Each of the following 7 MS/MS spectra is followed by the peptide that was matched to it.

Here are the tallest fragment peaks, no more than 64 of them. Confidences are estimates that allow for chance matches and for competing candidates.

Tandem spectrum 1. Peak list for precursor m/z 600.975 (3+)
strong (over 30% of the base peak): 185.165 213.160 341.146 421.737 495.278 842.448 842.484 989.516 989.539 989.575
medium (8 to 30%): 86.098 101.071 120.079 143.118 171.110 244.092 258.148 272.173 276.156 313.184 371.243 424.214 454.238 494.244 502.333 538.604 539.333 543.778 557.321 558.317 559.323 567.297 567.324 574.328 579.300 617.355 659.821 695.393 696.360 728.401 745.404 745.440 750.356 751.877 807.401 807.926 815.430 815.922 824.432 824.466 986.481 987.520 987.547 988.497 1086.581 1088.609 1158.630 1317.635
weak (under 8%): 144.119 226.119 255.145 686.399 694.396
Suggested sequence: QPYYYPPFDKIIEK
How sure: 0.90
Matched intensity: 14%; Bond coverage: 5 of 13; Source protein: Phosphatidylinositol 4,5-bisphosphate 3-kinase catalytic subunit beta isoform (PIK3CB, P42338); Location: 501-514; Species: Homo sapiens
Fragment annotation: 86.098 [immonium L/I]; 101.071 [a1]; 120.079 [immonium F]; 226.119 [b2]; 258.148 [y2-H2O]; 276.156 [y2]; 495.278 [y8²⁺]; 502.333 [y4]; 745.440 [y6]; 989.575 [y8]

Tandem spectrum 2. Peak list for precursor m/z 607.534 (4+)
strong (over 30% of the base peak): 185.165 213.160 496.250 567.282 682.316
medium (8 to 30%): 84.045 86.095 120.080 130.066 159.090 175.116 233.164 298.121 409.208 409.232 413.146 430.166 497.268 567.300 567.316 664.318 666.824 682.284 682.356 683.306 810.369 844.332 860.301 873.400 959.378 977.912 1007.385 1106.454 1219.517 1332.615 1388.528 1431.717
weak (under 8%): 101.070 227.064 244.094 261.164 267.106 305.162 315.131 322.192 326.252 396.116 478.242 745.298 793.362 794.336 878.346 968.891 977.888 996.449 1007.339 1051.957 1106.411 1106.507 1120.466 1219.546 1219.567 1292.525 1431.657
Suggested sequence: VLIFDDSFEHEVWQDASSFR
How sure: 0.99
Matched intensity: 58%; Bond coverage: 10 of 19; Source protein: Aspartyl/asparaginyl beta-hydroxylase (ASPH, Q12797); Location: 716-735; Species: Homo sapiens
Fragment annotation: 84.045 [immonium E-H2O]; 86.095 [immonium L/I]; 101.070 [immonium Q]; 120.080 [immonium F]; 159.090 [immonium W]; 175.116 [y1]; 185.165 [a2]; 213.160 [b2]; 244.094 [QD internal]; 267.106 [EH internal]; 305.162 [y2-NH3]; 315.131 [QDA internal]; 322.192 [y2]; 478.242 [y4-H2O]; 496.250 [y4]; 567.282 [y5]; 664.318 [y6-H2O]; 682.316 [y6]; 793.362 [y7-NH3]; 810.369 [y7]; 873.400 [b14²⁺]; 968.891 [y16-H2O²⁺]; 977.912 [y16²⁺]; 996.449 [y8]; 1332.615 [b11]; 1431.657 [b12]

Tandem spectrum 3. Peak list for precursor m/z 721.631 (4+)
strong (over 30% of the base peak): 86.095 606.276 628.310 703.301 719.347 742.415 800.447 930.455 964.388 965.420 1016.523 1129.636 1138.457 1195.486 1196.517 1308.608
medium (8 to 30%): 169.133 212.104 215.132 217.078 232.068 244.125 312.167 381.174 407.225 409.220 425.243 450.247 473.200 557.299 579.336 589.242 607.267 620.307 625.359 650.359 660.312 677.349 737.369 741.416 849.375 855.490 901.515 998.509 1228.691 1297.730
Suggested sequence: FVC(cam)AQLPNPVLESISVIDTPGILSGEK
How sure: 0.90
Matched intensity: 38%; Bond coverage: 8 of 26; Source protein: EH domain-containing protein 3 (EHD3, Q9NZN3); Location: 136-162; Species: Homo sapiens
Fragment annotation: 86.095 [immonium L/I]; 589.242 [b5-NH3]; 606.276 [b5]; 650.359 [PNPVLE internal]; 719.347 [b6]; 800.447 [y8]; 901.515 [y9]; 930.455 [b8]; 998.509 [y10-H2O]; 1016.523 [y10]; 1129.636 [y11]; 1228.691 [y12]; 1297.730 [y13-H2O]

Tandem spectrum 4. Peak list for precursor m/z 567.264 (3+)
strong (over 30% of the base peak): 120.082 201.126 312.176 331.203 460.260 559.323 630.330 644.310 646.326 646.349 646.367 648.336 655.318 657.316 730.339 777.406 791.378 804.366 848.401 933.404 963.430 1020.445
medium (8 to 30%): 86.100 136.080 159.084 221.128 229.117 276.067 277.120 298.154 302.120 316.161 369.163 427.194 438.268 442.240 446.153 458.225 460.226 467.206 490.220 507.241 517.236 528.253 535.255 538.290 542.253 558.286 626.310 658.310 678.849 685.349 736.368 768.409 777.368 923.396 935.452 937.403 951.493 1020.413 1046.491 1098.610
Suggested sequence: FTQSALDC(cam)MSVEVGR
How sure: 0.99
Matched intensity: 27%; Bond coverage: 7 of 14; Source protein: Dynactin subunit 1 (DCTN1, Q14203); Location: 752-766; Species: Homo sapiens
Fragment annotation: 120.082 [immonium F]; 221.128 [a2]; 331.203 [y3]; 442.240 [y4-H2O]; 460.260 [y4]; 517.236 [b5-H2O]; 535.255 [b5]; 559.323 [y5]; 630.330 [b6-H2O]; 646.349 [y6]; 648.336 [b6]; 777.406 [y7]; 923.396 [b8]

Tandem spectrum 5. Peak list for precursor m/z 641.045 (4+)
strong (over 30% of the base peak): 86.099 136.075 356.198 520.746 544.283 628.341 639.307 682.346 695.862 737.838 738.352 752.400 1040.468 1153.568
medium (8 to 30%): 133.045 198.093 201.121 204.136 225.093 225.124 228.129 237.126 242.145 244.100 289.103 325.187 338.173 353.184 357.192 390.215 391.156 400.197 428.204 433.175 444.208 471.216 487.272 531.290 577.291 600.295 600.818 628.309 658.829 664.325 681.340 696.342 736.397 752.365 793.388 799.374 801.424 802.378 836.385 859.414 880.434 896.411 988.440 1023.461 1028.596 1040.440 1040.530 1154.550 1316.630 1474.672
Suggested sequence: IQNLDQSC(cam)QGTYIC(cam)QAHGPWGK
How sure: 0.99
Matched intensity: 41%; Bond coverage: 11 of 21; Source protein: Basement membrane-specific heparan sulfate proteoglycan core protein (HSPG2, P98160); Location: 3453-3474; Species: Homo sapiens
Fragment annotation: 86.099 [immonium L/I]; 133.045 [immonium C(cam)]; 136.075 [immonium Y]; 204.136 [y2]; 225.124 [b2-NH3]; 356.198 [b3]; 390.215 [y3]; 444.208 [LDQS internal]; 487.272 [y4]; 520.746 [y9²⁺]; 544.283 [y5]; 577.291 [y10²⁺]; 664.325 [y6-NH3]; 681.340 [y6]; 737.838 [y13²⁺]; 880.434 [y8]; 1023.461 [y9-NH3]; 1040.468 [y9]; 1153.568 [y10]; 1316.630 [y11]; 1474.672 [y13]

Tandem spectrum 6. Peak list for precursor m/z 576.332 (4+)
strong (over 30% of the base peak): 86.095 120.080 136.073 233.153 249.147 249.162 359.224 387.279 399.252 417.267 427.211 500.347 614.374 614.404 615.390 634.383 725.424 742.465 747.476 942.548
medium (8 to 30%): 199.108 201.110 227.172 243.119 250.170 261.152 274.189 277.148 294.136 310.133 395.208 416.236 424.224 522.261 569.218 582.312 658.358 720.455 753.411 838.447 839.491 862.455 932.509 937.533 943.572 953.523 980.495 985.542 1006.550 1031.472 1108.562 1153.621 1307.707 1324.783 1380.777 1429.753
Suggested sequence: YIFPTLDKPSVVSLQNLIVR
How sure: 0.90
Matched intensity: 45%; Bond coverage: 8 of 19; Source protein: Rho guanine nucleotide exchange factor 2 (ARHGEF2, Q92974); Location: 510-529; Species: Homo sapiens
Fragment annotation: 86.095 [immonium L/I]; 120.080 [immonium F]; 136.073 [immonium Y]; 199.108 [PT internal]; 249.162 [a2]; 274.189 [y2]; 387.279 [y3]; 424.224 [b3]; 500.347 [y4]; 614.374 [y11²⁺]; 614.404 [y5]; 725.424 [y6-NH3]; 742.465 [y6]; 1006.550 [b18-NH3²⁺]; 1324.783 [y12]; 1429.753 [b13-H2O]

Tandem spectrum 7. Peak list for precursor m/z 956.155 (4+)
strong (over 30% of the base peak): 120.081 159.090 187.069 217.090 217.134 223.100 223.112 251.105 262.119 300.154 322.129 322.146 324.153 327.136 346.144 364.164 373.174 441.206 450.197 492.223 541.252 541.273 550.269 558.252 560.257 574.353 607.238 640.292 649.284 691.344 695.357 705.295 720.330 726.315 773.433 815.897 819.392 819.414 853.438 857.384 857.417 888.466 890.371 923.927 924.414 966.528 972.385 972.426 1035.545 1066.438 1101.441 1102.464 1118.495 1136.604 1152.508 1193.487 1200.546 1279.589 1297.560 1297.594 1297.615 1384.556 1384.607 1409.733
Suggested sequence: SYAQSQGWWTGEGEFNFSEVFSPVEDHLDC(cam)GAGK
How sure: 0.90
Matched intensity: 33%; Bond coverage: 11 of 33; Source protein: Secernin-1 (SCRN1, Q12765); Location: 206-239; Species: Homo sapiens
Fragment annotation: 120.081 [immonium F]; 159.090 [immonium W]; 223.112 [a2]; 251.105 [b2]; 450.197 [b4]; 492.223 [y5]; 640.292 [y12-H2O²⁺]; 649.284 [y12²⁺]; 691.344 [PVEDHL internal]; 705.295 [b7-NH3]; 720.330 [y7]; 857.384 [y8]; 890.371 [b8-H2O]; 923.927 [y17²⁺]; 972.426 [y9]; 1101.441 [y10]; 1200.546 [y11]; 1279.589 [y12-H2O]; 1297.594 [y12]; 1384.607 [y13]

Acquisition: Organism of origin: Homo sapiens. The enzyme used for digestion was trypsin. Which instrument? TripleTOF 5600.